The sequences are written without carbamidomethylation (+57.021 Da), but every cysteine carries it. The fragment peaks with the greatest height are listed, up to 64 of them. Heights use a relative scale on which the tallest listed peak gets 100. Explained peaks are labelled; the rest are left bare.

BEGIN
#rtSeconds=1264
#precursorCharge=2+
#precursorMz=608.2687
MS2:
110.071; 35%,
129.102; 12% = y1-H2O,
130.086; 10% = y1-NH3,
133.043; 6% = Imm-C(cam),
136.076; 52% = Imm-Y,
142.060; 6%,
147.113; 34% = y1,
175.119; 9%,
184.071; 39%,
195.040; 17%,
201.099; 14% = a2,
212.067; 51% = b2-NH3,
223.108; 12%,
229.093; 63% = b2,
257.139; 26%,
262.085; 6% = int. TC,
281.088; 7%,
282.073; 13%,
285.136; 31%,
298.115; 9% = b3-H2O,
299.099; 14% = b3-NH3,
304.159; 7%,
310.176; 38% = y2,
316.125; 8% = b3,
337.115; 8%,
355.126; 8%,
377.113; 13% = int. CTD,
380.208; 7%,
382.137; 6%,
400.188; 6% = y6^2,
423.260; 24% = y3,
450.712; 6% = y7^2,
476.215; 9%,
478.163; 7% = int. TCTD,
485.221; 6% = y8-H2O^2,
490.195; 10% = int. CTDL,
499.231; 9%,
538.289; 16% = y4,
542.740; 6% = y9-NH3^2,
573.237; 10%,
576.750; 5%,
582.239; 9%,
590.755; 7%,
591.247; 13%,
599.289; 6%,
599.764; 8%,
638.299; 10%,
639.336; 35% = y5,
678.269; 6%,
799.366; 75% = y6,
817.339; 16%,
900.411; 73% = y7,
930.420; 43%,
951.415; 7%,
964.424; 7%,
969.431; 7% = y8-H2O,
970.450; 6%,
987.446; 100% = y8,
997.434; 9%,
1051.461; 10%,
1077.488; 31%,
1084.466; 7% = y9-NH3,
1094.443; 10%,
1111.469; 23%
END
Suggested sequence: NNSTCTDLYK, very high, 99%
Formula: C49H78N14O20S
Monoisotopic mass: 1214.5238 Da
Precursor error: -0.7 ppm
Share of listed intensity explained: 59%
Bonds covered: 8 of 9
Observed mass: 1214.523 Da
Order not shown by the fragments: none

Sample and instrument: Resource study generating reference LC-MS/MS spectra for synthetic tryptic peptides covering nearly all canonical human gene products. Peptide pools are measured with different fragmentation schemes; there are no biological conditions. Conditions of this sample: run type: standard. Spectra were acquired by HCD fragmentation. No biological sample was used; the peptides were synthesised.